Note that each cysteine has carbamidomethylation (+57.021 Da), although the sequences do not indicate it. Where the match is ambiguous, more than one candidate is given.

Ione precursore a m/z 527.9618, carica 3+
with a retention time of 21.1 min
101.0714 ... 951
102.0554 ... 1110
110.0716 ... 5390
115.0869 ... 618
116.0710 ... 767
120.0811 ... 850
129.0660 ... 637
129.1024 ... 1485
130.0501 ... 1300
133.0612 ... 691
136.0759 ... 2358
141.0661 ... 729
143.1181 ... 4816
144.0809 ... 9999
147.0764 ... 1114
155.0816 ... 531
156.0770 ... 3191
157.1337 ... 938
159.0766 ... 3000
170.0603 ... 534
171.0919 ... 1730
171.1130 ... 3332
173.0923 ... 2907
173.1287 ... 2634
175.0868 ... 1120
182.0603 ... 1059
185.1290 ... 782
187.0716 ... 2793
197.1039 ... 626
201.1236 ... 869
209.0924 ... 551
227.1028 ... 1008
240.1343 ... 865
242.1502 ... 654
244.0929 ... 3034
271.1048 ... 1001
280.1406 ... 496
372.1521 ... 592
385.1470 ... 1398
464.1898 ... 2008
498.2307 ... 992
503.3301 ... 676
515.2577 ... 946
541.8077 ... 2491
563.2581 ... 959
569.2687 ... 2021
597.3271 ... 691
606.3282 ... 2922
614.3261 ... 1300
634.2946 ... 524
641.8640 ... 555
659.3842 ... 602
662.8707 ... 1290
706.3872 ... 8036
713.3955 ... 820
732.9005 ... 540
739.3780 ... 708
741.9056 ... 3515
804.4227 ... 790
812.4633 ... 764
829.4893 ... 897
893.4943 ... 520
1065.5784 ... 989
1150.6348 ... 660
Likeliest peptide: VASLEGGRVVVGREPG (very high)
Modifications: none; Elemental formula: C67H116N22O22; Monoisotopic mass: 1580.8635 Da; Matched intensity: 39%; Backbone bonds with an ion: 9 of 15; Observed mass: 1580.864 Da; Order not shown by the fragments: G6-R8, G12-E14, P15-G16
Fragment matches:
| m/z | ion |
|---|---|
| 102.06 | immonium E |
| 143.12 | a2+ |
| 155.08 | y2-H2O+ |
| 171.11 | b2+ |
| 173.09 | y2+ |
| 240.13 | b3-H2O+ |
| 244.09 | EGG internal |
| 498.23 | y5-NH3+ |
| 515.26 | y5+ |
| 541.81 | y11++ |
| 597.33 | y12-H2O++ |
| 606.33 | y12++ |
| 662.87 | y13++ |
| 706.39 | y14++ |
| 713.40 | y7+ |
| 732.90 | y15-H2O++ |
| 741.91 | y15++ |
| 812.46 | y8+ |
| 1065.58 | y11-NH3+ |

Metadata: The sample derives from Homo sapiens. Sample details: strain: EBV-transformed B-lymphoblastoid cell line; material: cells; medium: RPMI with 10% fetal calf serum; extract: HLA-DQ bound peptides, anti-DQ affinity purification and acid elution; method: nano-LC C18, Q Exactive data-dependent acquisition, positive mode. Fragmentation = HCD.